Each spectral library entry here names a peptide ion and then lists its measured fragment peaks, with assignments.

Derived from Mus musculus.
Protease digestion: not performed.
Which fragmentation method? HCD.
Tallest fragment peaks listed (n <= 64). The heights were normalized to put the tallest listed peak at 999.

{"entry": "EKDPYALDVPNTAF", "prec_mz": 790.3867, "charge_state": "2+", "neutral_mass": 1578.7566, "mz": [120.081,126.022,129.103,136.062,136.076,145.098,155.082,166.087,173.093,179.049,183.150,184.074,184.170,187.108,211.145,212.104,216.098,226.119,229.119,233.129,237.124,240.135,258.145,261.124,285.156,286.177,295.141,300.156,308.092,313.151,332.161,337.253,355.162,355.264,366.178,373.173,376.151,384.189,447.189,447.273,462.268,480.279,531.258,531.297,531.799,532.241,549.268,560.273,615.279,648.337,659.341,661.832,669.406,686.316,704.327,774.369,799.400,817.411,914.427,932.438,1013.496,1031.507,1225.604,1322.655], "ab": [369,281,679,90,233,97,89,421,235,163,99,162,90,97,91,588,171,88,110,157,241,323,109,126,94,88,598,127,273,537,201,206,179,120,213,203,88,318,163,93,406,340,234,125,283,134,801,281,114,100,114,999,287,153,126,130,150,154,103,143,255,356,95,118], "ann": ["imm(F)","","","","imm(Y)","","","y1+","","","","","","","","","","","","","y2+","b2-H2O+","b2+","","","","int(PNT-H2O)","int(ALD)","","int(PNT)","int(PYA)","","b3-H2O+","","","b3+","int(DPY)","int(PNTA)","int(DPYA)","","","","y5-H2O+","","","y5-NH3+","y5+","int(PYALD)","b5-H2O+","y6+","int(PYALDV)","","","b6-H2O+","b6+","","b7-H2O+","b7+","b8-H2O+","b8+","b9-H2O+","b9+","",""]}
Reliability: 99%

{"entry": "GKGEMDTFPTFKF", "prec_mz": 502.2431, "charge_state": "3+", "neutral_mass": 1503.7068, "mz": [103.055,104.054,107.086,109.065,109.102,120.081,121.102,123.081,123.117,125.097,126.022,129.103,130.050,133.086,133.102,137.096,139.076,139.112,151.112,157.123,162.022,166.087,167.143,169.086,171.113,173.165,177.128,179.049,179.107,181.098,181.123,184.074,184.170,186.124,193.123,195.102,195.138,199.108,221.129,233.060,234.178,270.153,276.171,294.182,308.092,320.179,328.166,346.177,355.169,410.687,431.244,441.250,449.255,474.272,497.048,497.299,497.549,542.298,552.283,618.256,621.341,639.351,701.294,719.304], "ab": [43,38,32,34,37,999,30,69,48,33,33,436,44,38,31,34,39,33,35,41,103,56,56,38,33,53,41,328,41,74,28,274,31,52,34,29,384,45,47,96,125,29,156,120,202,257,79,35,81,32,28,57,37,78,30,70,65,58,37,49,35,225,94,101], "ann": ["","imm(M)","","","","imm(F)","","","","","","","","","","","","","","","","y1+","","","","","","","","","","","","b2+","","","","","y3++","","","","y2-H2O+","y2+","","y5++","int(TFP-H2O)","int(TFP)","","","","y3+","","int(PTFK)","","","","y4+","","b6+","y5-H2O+","y5+","b7-H2O+","b7+"]}
Reliability: 99%